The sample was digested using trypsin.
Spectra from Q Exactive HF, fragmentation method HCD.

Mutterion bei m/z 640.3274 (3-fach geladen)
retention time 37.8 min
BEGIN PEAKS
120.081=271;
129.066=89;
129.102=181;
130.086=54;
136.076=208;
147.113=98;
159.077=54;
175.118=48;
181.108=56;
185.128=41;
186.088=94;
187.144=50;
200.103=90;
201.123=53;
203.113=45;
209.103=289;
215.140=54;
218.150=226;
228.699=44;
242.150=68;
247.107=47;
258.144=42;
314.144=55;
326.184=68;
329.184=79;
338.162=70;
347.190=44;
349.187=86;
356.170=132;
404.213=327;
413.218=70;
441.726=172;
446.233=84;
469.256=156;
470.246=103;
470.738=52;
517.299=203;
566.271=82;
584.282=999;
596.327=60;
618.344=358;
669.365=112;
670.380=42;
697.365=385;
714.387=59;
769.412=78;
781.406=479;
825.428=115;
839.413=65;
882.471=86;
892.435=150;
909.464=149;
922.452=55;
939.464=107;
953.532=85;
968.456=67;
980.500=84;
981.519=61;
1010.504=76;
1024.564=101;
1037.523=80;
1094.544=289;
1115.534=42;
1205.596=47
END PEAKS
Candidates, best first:
1. HAFLDIQGGAQYTLGEAK [0.50]
2. HAFLDLQGGAQYTLGEAK [0.50]
Mass alone cannot separate the I and L versions.
Measured neutral mass: 1917.960 Da
Explained peaks for the first candidate: y(1) 147.113, y(2) 218.150, y(3) 347.190, y(4) 404.213, y(5) 517.299, y(6) 618.344, y(7) 781.406, y(8) 909.464, y(9) 980.500, y(10) 1037.523, y(11) 1094.544, b(2) 209.103, b(3) 356.170, b(4) 469.256, b(5) 584.282, b(6) 697.365, b(6)++ 349.187, b(7) 825.428, b(7)++ 413.218, b(8)++ 441.726, b(9) 939.464, b(10) 1010.504, y(1)-H2O 129.102, y(1)-NH3 130.086, y(2)-NH3 201.123, y(3)-H2O 329.184, y(8)-NH3 892.435, y(8)-H2O++ 446.233, b(3)-H2O 338.162, b(5)-H2O 566.271, b(9)-NH3 922.452, a(2) 181.108, internal-GA 129.066, internal-QG 186.088, internal-TL-CO 187.144, internal-AQ 200.103, internal-TL 215.140, internal-IQ 242.150, internal-QGGA 314.144, imm F 120.081, imm Y 136.076